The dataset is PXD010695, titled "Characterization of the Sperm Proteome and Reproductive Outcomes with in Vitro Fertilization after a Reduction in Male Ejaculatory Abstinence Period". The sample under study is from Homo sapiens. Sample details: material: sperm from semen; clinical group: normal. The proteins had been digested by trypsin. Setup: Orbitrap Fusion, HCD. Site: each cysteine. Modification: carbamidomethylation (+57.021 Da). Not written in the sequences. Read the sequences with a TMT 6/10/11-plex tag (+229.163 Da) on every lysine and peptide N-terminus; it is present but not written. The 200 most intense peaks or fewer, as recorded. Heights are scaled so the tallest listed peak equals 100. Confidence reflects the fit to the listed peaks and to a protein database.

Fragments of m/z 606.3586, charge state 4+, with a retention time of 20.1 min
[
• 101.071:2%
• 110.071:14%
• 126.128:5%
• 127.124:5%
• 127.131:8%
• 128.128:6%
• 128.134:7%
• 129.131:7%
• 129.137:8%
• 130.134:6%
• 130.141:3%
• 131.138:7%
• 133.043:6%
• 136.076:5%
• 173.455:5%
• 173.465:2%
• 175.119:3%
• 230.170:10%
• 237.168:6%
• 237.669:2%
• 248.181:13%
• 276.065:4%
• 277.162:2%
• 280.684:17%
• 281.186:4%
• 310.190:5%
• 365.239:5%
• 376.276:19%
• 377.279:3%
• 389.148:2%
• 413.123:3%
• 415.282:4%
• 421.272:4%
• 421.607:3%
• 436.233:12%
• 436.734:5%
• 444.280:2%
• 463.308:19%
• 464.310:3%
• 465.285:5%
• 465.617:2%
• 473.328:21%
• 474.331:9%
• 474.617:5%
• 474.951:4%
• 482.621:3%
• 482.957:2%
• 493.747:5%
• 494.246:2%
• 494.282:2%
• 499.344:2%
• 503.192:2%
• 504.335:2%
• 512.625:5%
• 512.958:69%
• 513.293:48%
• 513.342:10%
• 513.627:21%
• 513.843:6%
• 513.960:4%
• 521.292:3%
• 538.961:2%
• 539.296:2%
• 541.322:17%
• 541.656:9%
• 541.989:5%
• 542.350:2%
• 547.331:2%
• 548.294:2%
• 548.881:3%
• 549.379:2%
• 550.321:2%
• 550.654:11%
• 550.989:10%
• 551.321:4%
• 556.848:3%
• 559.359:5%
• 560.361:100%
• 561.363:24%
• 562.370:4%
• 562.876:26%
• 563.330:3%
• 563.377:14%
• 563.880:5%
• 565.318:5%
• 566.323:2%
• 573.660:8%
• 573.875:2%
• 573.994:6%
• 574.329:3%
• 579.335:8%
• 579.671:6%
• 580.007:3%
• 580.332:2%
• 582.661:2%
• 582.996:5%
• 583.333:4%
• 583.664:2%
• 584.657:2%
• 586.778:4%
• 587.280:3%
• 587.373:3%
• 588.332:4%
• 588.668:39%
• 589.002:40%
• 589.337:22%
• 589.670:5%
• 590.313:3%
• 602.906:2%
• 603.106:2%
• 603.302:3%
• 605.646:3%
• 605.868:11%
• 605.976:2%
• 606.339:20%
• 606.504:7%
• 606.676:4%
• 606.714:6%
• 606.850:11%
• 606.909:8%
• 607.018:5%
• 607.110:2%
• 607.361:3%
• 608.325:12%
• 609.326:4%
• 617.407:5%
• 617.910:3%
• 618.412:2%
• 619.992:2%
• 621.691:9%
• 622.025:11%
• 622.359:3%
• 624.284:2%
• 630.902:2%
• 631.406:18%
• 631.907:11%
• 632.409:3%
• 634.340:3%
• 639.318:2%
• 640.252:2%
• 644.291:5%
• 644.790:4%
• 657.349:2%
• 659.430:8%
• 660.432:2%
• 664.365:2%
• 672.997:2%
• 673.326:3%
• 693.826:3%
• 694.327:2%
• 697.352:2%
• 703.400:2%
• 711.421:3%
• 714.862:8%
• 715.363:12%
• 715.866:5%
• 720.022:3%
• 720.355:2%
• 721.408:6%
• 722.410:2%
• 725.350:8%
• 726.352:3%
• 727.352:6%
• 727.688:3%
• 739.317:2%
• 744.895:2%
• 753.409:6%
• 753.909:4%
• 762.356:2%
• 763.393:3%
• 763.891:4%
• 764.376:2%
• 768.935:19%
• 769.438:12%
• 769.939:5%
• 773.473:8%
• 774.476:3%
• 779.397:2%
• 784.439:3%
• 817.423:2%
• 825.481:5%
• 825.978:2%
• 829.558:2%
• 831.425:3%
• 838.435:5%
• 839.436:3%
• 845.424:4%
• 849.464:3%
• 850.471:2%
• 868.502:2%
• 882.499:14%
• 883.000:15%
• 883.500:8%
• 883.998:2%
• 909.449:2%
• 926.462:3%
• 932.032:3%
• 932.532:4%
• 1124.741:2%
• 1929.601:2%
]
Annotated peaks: y1 = 376.276 | y2 = 463.308 | y3 = 560.361 | y3²⁺ = 280.684 | y4 = 659.430 | y5 = 773.473 | b3 = 829.558 | b3²⁺ = 415.282 | b5²⁺ = 513.342 | b6 = 1124.741 | b6²⁺ = 562.876 | b7²⁺ = 631.406 | b7³⁺ = 421.272 | b8²⁺ = 711.421 | b8³⁺ = 474.617 | b9²⁺ = 768.935 | b9³⁺ = 512.958 | b10²⁺ = 825.481 | b10³⁺ = 550.654 | b11²⁺ = 882.499 | b11³⁺ = 588.668 | b12²⁺ = 932.032 | b12³⁺ = 621.691 | y3-H2O = 542.350 | b5-H2O²⁺ = 504.335 | internal CD = 276.065 | internal CDI = 389.148 | internal HCD = 413.123 | internal CDIN = 503.192 | imm. H = 110.071 | imm. C(cam) = 133.043 | cleaved tag = 230.170 | reporter = 126.128 | reporter = 127.124 | reporter = 127.131 | reporter = 128.128 | reporter = 128.134 | reporter = 129.131 | reporter = 129.137 | reporter = 130.134 | reporter = 130.141 | reporter = 131.138 | y3²⁺+i = 281.186 | y1+i = 377.279 | b7³⁺+i = 421.607 | y2+i = 464.310 | b8³⁺+i = 474.951 | b9³⁺+i = 513.293 | b9³⁺+2i = 513.627 | b5²⁺+i = 513.843 | b9³⁺+3i = 513.960 | b10³⁺+i = 550.989 | b10³⁺+2i = 551.321 | y3+i = 561.363 | y3+2i = 562.370 | b6²⁺+i = 563.377 | b6²⁺+2i = 563.880 | b11³⁺+i = 589.002 | b11³⁺+2i = 589.337 | b11³⁺+3i = 589.670 | b12³⁺+i = 622.025 | b12³⁺+2i = 622.359 | b7²⁺+i = 631.907 | b7²⁺+2i = 632.409 | y4+i = 660.432 | b9²⁺+i = 769.438 | b9²⁺+2i = 769.939 | y5+i = 774.476 | b10²⁺+i = 825.978 | b11²⁺+i = 883.000 | b11²⁺+2i = 883.500 | b11²⁺+3i = 883.998 | b12²⁺+i = 932.532
Interpretation: EIKPVVHCDINVPSK (secure, 99%)
Theoretical neutral mass: 2421.4022 Da | Precursor mass error: +1.3 ppm | Cleavages seen: 11 of 14 | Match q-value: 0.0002 | Protein: Doublecortin domain-containing protein 2C (DCDC2C, A8MYV0) | Residues the ladder does not order: E1-K3, P4-V5
Probably mixed in: YTACLCDDNPK [z=3] - y2 = 473.328 | b2 = 494.282 | b3 = 565.318 | y3 = 587.373 | b4 = 725.350 | y5 = 817.423 | b5 = 838.435